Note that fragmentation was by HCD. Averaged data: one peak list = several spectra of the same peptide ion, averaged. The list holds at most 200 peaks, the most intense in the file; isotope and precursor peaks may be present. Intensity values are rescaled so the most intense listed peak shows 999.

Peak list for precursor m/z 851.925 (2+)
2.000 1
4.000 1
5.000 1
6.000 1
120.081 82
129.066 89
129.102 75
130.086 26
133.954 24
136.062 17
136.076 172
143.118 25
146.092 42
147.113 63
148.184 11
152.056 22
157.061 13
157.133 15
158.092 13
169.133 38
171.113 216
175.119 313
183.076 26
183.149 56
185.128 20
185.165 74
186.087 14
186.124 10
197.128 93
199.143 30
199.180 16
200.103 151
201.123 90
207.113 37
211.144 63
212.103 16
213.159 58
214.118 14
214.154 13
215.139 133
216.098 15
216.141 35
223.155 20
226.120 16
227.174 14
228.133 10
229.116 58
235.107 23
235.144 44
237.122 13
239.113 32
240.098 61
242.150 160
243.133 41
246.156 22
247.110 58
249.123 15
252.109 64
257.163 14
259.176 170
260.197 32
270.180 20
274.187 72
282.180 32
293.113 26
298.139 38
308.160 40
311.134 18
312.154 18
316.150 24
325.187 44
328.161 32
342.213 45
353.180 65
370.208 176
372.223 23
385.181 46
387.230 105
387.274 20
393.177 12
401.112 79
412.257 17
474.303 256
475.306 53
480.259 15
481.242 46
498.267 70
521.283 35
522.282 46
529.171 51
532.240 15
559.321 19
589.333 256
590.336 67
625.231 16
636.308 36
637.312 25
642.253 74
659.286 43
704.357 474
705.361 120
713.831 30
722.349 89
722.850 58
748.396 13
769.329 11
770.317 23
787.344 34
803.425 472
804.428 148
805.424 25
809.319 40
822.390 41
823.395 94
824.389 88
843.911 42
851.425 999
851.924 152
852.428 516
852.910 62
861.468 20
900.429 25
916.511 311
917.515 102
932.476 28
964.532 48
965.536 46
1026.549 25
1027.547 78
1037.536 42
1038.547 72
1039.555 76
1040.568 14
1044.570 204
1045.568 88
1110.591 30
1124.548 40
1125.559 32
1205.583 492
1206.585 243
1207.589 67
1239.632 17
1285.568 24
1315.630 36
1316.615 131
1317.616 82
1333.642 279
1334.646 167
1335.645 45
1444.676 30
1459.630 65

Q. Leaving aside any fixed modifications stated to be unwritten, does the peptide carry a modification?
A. Yes - carboxymethylation on C6.

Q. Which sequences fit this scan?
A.
  LGAQQC[Carboxymethyl]QLVDDSLVR (very strong)

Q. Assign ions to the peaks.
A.
- internal GA, 129.066
- a2, 143.118
- y1-NH3, 158.092
- b2, 171.113
- y1, 175.119
- internal LV-CO, 185.165
- internal AQ, 200.103
- internal SL, 201.123
- internal LV, 213.159
- a3, 214.154
- b3, 242.150
- y2-NH3, 257.163
- y2, 274.187
- internal DSL-H2O, 298.139
- internal DSL, 316.150
- internal AQQ, 328.161
- a4, 342.213
- b4-NH3, 353.180
- b4, 370.208
- internal GAQQ, 385.181
- y3, 387.274
- y4, 474.303
- y4 isotope, 475.306
- b5-H2O, 480.259
- b5-NH3, 481.242
- b5, 498.267
- y5, 589.333
- y5 isotope, 590.336
- b6-NH3, 642.253
- b6, 659.286
- y6, 704.357
- y6 isotope, 705.361
- y12-H2O++, 722.349
- y12-H2O++ isotope, 722.850
- b7-H2O, 769.329
- b7-NH3, 770.317
- b7, 787.344
- y7, 803.425
- y7 isotope, 804.428
- y7 2nd isotope, 805.424
- parent++, 851.924
- b8, 900.429
- y8, 916.511
- y8 isotope, 917.515
- y9-H2O, 1026.549
- y9-NH3, 1027.547
- y9, 1044.570
- y9 isotope, 1045.568
- y10, 1205.583
- y10 isotope, 1206.585
- y10 2nd isotope, 1207.589
- y11-H2O, 1315.630
- y11, 1333.642
- y11 isotope, 1334.646
- y11 2nd isotope, 1335.645
- y12-NH3, 1444.676